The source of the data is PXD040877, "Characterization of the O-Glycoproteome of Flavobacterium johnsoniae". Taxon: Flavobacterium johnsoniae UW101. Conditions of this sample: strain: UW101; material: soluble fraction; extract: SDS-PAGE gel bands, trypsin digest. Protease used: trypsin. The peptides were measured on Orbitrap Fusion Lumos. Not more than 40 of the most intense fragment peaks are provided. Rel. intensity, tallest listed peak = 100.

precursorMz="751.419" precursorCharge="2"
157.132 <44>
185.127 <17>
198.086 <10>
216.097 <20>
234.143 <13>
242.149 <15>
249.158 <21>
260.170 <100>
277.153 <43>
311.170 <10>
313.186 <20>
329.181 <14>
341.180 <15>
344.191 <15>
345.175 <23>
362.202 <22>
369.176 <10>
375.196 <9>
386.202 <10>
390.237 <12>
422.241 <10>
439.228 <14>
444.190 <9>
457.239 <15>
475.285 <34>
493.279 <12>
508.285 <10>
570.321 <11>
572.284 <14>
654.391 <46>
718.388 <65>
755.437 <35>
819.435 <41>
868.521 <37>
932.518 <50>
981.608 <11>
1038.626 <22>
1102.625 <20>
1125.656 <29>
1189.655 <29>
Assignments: y3 +M[Oxidation]KK 422.241 | y4 +A 493.279 | y6 +PQ 718.388 | y7 +T 819.435 | y8 +I 932.518 | y10 +GI 1102.625 | y11 +S 1189.655 | b2 +AI 185.127 | b3 +Q 313.186 | b5 +SG 457.239 | b6 +I 570.321 | y6-64 654.391 | y7-64 755.437 | y8-64 868.521 | y9-64 981.608 | y10-64 1038.626 | y11-64 1125.656 | b5-18 439.228 | a2 157.132 | IQS-18 internal 311.170 | IQS internal 329.181 | IQSG internal 386.202 | PQAM[Oxidation] internal 444.190 | PQAM[Oxidation]K internal 572.284
First choice: AIQSGIITPQAM[Oxidation]KK (confidence 99%)
PTMs: oxidation on M12 | Formula: C65H116N18O20S | Backbone bonds with an ion: 9 of 13 | Protein: 1,4-dihydroxy-2-naphthoate octaprenyltransferase (menA, A5FG71) | Residues: 85-98 | Species: Flavobacterium johnsoniae | Measured neutral mass: 1500.823 Da | Order not fixed by the main ion series: A1-I2, P9-Q10, M12-K14